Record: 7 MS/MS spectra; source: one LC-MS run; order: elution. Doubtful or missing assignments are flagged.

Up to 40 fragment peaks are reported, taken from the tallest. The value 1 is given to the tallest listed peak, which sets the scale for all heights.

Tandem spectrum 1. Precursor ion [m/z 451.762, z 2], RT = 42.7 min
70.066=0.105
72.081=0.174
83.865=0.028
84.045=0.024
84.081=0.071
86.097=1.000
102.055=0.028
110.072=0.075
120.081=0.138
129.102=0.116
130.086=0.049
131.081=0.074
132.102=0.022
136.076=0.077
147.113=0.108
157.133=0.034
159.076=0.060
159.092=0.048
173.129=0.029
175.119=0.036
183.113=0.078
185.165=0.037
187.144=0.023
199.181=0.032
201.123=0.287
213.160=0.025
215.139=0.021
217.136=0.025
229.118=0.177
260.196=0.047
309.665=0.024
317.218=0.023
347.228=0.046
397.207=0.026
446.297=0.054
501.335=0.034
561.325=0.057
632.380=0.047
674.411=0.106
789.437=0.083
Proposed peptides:
1) LDLDVSIK - secure
Organism: Psylliodes chrysocephalus | Precursor neutral mass: 901.509 Da
Peak identities: {"72.081": "imm V", "84.081": "imm K-17", "86.097": "imm L/I", "129.102": "y1-18", "130.086": "y1-17", "147.113": "y1", "201.123": "a2", "215.139": "y4-17^2", "229.118": "b2", "260.196": "y2", "347.228": "y3", "446.297": "y4", "561.325": "y5", "674.411": "y6", "789.437": "y7"}

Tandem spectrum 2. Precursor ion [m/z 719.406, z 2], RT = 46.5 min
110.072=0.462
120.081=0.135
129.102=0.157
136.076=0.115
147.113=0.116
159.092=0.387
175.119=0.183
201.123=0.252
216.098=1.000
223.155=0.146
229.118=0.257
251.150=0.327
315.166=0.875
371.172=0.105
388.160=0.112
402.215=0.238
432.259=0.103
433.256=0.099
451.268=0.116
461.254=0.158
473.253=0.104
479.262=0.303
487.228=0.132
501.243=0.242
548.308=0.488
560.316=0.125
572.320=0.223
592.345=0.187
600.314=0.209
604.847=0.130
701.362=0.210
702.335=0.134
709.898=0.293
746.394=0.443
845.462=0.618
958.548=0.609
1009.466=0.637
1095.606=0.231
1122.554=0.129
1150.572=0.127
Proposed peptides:
1) EVLHLVWQSGIR at M+1 - secure
Organism: Psylliodes chrysocephalus | Precursor neutral mass: 1436.797 Da (M+1 peak)
Peak identities: {"110.072": "imm H", "159.092": "imm W", "175.119": "y1", "201.123": "a2", "216.098": "int(QS)", "223.155": "int(LH-28)", "229.118": "b2", "251.150": "int(LH)", "432.259": "y4", "451.268": "a4", "461.254": "b4-18", "479.262": "b4", "501.243": "int(VWQS)", "548.308": "y9^2", "560.316": "y5", "592.345": "b5", "604.847": "y10^2", "709.898": "precursor-18^2", "746.394": "y6", "845.462": "y7", "958.548": "y8", "1095.606": "y9"}

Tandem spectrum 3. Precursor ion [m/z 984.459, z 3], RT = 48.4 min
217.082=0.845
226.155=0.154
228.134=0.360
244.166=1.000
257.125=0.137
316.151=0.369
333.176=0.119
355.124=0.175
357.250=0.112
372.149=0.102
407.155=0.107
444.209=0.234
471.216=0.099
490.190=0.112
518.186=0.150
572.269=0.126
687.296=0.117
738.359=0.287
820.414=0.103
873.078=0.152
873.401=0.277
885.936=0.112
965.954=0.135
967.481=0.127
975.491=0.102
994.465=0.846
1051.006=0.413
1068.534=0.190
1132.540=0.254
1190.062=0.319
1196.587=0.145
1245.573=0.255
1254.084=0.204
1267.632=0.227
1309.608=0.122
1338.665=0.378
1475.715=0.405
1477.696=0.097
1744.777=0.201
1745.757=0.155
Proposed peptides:
1) SEVQQDYIGC[Carbamidomethyl]MTTVAAQTHDTQEIPK at M+1 - secure
Organism: Psylliodes chrysocephalus | Precursor neutral mass: 2950.355 Da (M+1 peak)
Peak identities: {"217.082": "b2", "226.155": "y2-18", "228.134": "int(VQ)", "244.166": "y2", "257.125": "int(QQ)", "316.151": "b3", "357.250": "y3", "372.149": "int(QQD)", "407.155": "int(QDY)", "444.209": "b4", "471.216": "int(VQQD)", "572.269": "b5", "687.296": "b6", "820.414": "y15^2", "885.936": "y16^2", "965.954": "y17^2", "967.481": "y8", "994.465": "y18^2", "1051.006": "y19^2", "1068.534": "y9", "1132.540": "y20^2", "1190.062": "y21^2", "1196.587": "y10", "1245.573": "y22-17^2", "1254.084": "y22^2", "1267.632": "y11", "1309.608": "y23-17^2", "1338.665": "y12"}

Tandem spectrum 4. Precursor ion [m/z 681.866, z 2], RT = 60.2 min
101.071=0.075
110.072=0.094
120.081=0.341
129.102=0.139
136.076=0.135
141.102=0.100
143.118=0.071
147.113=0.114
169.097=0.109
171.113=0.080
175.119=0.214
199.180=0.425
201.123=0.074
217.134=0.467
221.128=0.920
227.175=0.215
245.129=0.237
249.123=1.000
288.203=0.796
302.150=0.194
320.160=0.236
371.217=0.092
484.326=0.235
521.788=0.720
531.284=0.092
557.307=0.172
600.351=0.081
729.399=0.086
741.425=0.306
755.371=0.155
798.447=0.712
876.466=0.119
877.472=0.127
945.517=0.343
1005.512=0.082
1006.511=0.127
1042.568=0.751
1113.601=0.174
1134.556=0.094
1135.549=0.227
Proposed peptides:
1) TFAPFGPIQDIR at M+1 - secure
Organism: Psylliodes chrysocephalus | Precursor neutral mass: 1361.717 Da (M+1 peak)
Peak identities: {"101.071": "imm Q", "120.081": "imm F", "141.102": "int(AP-28)", "169.097": "int(AP)", "175.119": "y1", "217.134": "int(PF-28)", "221.128": "a2", "245.129": "int(PF)", "249.123": "b2", "288.203": "y2", "302.150": "b3-18", "320.160": "b3", "371.217": "y6^2", "521.788": "y9^2", "531.284": "y4", "557.307": "y10^2", "741.425": "y6", "798.447": "y7", "945.517": "y8", "1042.568": "y9", "1113.601": "y10"}

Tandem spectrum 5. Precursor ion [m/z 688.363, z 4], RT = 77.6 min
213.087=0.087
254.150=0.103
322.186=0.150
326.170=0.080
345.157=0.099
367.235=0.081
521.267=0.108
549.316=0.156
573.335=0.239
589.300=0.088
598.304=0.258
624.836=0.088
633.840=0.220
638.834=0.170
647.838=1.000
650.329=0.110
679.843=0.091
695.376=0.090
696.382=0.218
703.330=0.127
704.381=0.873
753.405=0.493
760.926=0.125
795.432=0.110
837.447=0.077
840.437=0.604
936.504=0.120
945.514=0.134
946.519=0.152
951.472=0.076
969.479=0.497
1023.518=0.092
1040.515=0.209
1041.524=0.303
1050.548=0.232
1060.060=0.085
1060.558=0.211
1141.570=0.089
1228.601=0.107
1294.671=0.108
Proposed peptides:
1) ELHWHPQLPGVIISTAESGFNIFR at M+2 - secure
Organism: Psylliodes chrysocephalus | Precursor neutral mass: 2749.423 Da (M+2 peak)
Peak identities: {"254.150": "int(PGV)", "322.186": "y2", "367.235": "int(LPGV)", "521.267": "b8^2", "549.316": "y4", "589.300": "b10-18^2", "598.304": "b10^2", "638.834": "b11-18^2", "647.838": "b11^2", "695.376": "b12-18^2", "696.382": "y5", "703.330": "b5", "704.381": "b12^2", "753.405": "y6", "760.926": "b13^2", "795.432": "b14-18^2", "840.437": "y7", "951.472": "y8-18", "969.479": "y8", "1023.518": "b8-18", "1040.515": "y9", "1041.524": "b8", "1141.570": "y10", "1228.601": "y11", "1294.671": "b11"}

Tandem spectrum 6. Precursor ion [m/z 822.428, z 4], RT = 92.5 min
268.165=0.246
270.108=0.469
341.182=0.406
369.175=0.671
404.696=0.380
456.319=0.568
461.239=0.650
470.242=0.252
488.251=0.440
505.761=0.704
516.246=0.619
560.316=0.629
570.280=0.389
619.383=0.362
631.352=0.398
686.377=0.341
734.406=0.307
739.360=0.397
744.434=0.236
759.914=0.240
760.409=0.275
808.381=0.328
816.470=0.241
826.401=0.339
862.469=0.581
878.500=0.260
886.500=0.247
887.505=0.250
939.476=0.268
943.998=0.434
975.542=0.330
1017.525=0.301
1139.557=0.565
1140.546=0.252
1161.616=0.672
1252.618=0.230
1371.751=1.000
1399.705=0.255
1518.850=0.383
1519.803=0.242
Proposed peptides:
1) QTDPPTVSIAELFPDGVFPIGEIQDYPLVK at M+1 - probable
Organism: Psylliodes chrysocephalus | Precursor neutral mass: 3285.683 Da (M+1 peak)
Peak identities: {"268.165": "int(PIG)", "270.108": "int(PDG)", "369.175": "int(PDGV)", "456.319": "y4", "461.239": "int(AELF)", "516.246": "int(PDGVF)", "619.383": "y5", "686.377": "y12^2", "734.406": "y6", "739.360": "b7", "759.914": "y13^2", "760.409": "y13^2 M+1", "808.381": "b8-18", "826.401": "b8", "862.469": "y7", "939.476": "b9", "943.998": "y17^2", "975.542": "y8", "1017.525": "y18^2", "1139.557": "b11", "1161.616": "y10", "1371.751": "y12", "1399.705": "b13", "1519.803": "y28-18^2"}

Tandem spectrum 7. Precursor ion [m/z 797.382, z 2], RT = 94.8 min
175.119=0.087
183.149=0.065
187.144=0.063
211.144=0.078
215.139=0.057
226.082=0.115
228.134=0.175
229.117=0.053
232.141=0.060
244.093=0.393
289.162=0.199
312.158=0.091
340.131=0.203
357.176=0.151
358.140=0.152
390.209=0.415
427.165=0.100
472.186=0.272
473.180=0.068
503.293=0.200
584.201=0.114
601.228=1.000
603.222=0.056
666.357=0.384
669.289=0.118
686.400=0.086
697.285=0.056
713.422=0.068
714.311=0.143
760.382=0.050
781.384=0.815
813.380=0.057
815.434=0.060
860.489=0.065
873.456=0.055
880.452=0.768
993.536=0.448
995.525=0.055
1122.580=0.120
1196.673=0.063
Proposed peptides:
1) C[Pyro-carbamidomethyl]TLNELVDYITGGR - favoured
Precursor neutral mass: 1592.749 Da
Peak identities: {"175.119": "y1", "187.144": "int(TL-28)", "215.139": "int(TL)", "226.082": "int(NE-18)", "228.134": "int(LN)", "232.141": "y2", "244.093": "int(NE)", "289.162": "y3", "340.131": "b3-18", "357.176": "int(LNE)", "358.140": "b3", "390.209": "y4", "472.186": "b4", "503.293": "y5", "584.201": "b5-17", "601.228": "b5", "666.357": "y6", "697.285": "b6-17", "714.311": "b6", "781.384": "y7", "813.380": "b7", "880.452": "y8", "993.536": "y9", "1122.580": "y10"}

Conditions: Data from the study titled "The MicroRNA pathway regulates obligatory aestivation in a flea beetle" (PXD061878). Sample from Psylliodes chrysocephalus. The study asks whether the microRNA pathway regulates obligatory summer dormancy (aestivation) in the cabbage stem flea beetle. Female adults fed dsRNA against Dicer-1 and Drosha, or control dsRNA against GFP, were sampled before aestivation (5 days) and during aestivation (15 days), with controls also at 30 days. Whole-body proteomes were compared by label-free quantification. Recorded for this sample: material: whole body, adult females (pool of 4). The proteins underwent trypsin digestion. Mass spectrometer: Q Exactive. Fragmentation method: HCD.